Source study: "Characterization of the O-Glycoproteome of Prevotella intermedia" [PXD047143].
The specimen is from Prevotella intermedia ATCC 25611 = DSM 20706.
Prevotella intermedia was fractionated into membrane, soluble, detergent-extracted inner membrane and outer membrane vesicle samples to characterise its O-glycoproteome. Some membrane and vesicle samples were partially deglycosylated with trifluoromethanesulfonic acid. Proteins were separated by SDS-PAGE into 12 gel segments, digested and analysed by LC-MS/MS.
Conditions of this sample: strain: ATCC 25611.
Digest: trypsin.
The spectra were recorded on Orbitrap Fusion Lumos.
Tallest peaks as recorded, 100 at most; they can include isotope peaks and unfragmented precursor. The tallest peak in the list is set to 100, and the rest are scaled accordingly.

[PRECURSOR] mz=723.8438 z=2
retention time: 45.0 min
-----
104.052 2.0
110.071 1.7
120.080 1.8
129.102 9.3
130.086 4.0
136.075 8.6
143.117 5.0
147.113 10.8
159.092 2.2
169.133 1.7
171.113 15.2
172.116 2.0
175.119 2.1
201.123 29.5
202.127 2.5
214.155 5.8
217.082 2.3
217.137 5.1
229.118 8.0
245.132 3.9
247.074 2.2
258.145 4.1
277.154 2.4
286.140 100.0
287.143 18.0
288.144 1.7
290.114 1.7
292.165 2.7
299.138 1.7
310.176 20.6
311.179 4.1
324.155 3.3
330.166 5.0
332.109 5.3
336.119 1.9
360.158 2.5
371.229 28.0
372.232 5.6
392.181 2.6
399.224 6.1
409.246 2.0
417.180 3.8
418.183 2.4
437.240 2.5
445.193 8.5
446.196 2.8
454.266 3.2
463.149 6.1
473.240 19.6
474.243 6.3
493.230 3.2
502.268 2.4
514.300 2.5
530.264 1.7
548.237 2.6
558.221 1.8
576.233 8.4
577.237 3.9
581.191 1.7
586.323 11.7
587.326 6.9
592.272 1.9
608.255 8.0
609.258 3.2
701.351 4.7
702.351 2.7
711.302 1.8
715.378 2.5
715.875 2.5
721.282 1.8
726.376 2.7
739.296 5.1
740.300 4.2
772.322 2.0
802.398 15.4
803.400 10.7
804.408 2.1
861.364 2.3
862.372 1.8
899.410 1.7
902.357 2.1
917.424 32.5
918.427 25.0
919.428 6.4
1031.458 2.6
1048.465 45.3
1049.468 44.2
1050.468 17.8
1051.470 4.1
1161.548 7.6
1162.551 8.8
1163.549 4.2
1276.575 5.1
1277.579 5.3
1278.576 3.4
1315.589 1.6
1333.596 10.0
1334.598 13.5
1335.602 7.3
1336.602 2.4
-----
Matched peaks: b3 286.140 | y8 1048.465 | y8 M+1 1049.468 | y7 917.424 | int(DI-CO) 201.123 | a4 371.229 | y7 M+1 918.427 | y2 310.176 | y3 473.240 | b3 M+1 287.143 | y8 M+2 1050.468 | y6 802.398 | b2 171.113 | y11 M+1 1334.598 | y4 586.323 | y1 147.113 | y6 M+1 803.400 | y11 1333.596 | y1-H2O 129.102 | y9 M+1 1162.551 | immonium Y 136.075 | int(DTDL) 445.193 | int(DI) 229.118 | y9 1161.548 | y11 M+2 1335.602 | y4 M+1 587.326 | y7 M+2 919.428 | y3 M+1 474.243 | b4 399.224 | int(MDTD) 463.149 | a4 M+1 372.232 | int(DTD) 332.109 | y10 M+1 1277.579 | y10 1276.575 | int(IM-CO) 217.137 | a2 143.117 | int(TDL) 330.166 | y5 701.351 | y9 M+2 1163.549 | y2 M+1 311.179 | y8 M+3 1051.470 | a3 258.145 | y1-NH3 130.086 | int(IM) 245.132 | int(GDIM) 417.180 | y10 M+2 1278.576 | int(TDLY) 493.230 | int(DTDL) M+1 446.196 | y5 M+1 702.351 | y2-H2O 292.165 | int(DLY) 392.181 | int(DIM) 360.158 | int(DI-CO) M+1 202.127 | a5 502.268 | y11 M+3 1336.602 | int(LY) 277.154 | b8 861.364 | int(DT) 217.082 | int(MD) 247.074 | y6 M+2 804.408 | b2 M+1 172.116 | immonium M 104.052 | b8 M+1 862.372 | b5 530.264 | b3 M+2 288.144 | y7-H2O 899.410 | y11-H2O 1315.589
Assignment: LGDIMDTDLYYK
Confidence in the match: firm
PTMs: none | Chemical formula: C65H99N13O22S | Precursor mass error: -1.2 ppm | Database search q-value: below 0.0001 | Neutral mass: 1445.673 Da